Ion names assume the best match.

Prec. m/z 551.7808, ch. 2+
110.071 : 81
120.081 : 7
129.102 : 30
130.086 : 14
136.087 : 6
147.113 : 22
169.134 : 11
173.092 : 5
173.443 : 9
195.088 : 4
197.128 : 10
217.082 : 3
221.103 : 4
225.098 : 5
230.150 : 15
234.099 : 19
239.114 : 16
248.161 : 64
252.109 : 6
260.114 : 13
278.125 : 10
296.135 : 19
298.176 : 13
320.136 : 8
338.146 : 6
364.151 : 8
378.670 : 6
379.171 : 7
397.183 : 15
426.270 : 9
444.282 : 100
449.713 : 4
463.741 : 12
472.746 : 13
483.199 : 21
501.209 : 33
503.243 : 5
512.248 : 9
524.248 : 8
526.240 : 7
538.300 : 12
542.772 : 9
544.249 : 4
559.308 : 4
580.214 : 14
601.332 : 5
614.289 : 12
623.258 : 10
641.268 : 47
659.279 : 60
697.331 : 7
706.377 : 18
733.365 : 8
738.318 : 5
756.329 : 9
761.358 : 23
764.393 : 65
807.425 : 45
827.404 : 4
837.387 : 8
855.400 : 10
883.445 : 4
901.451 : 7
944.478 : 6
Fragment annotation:
147.113 → y(1)
248.161 → y(2)
444.282 → y(4)
559.308 → y(5)
706.377 → y(6)
807.425 → y(7)
944.478 → y(8)
472.746 → y(8)++
296.135 → b(3)
397.183 → b(4)
544.249 → b(5)
659.279 → b(6)
756.329 → b(7)
378.670 → b(7)++
855.400 → b(8)
129.102 → y(1)-H2O
130.086 → y(1)-NH3
230.150 → y(2)-H2O
426.270 → y(4)-H2O
463.741 → y(8)-H2O++
278.125 → b(3)-H2O
379.171 → b(4)-H2O
526.240 → b(5)-H2O
641.268 → b(6)-H2O
738.318 → b(7)-H2O
837.387 → b(8)-H2O
827.404 → a(8)
542.772 → p-H2O++
169.134 → internal PV-CO
197.128 → internal PV
221.103 → internal TH-H2O
239.114 → internal TH
298.176 → internal PVT
364.151 → internal TFD
501.209 → internal HTFD
110.071 → H immonium
120.081 → F immonium
Matches:
1. GTHTFDPVTK | 0.99
Modified residues: none; Elemental formula: C49H75N13O16; Calculated mass: 1101.5455 Da; Mass error: +1.4 ppm; Bonds covered: 8 of 9; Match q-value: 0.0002; Protein: AP-3 complex subunit mu-2 (AP3M2, P53677); Protein positions: 328-337; Protein's organism: Homo sapiens; Precursor neutral mass: 1101.547 Da

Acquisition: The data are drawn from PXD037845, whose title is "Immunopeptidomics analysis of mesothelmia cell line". Species: Homo sapiens. Protease treatment was omitted before the peptides were measured. Tandem mass spectra were obtained on Orbitrap Fusion.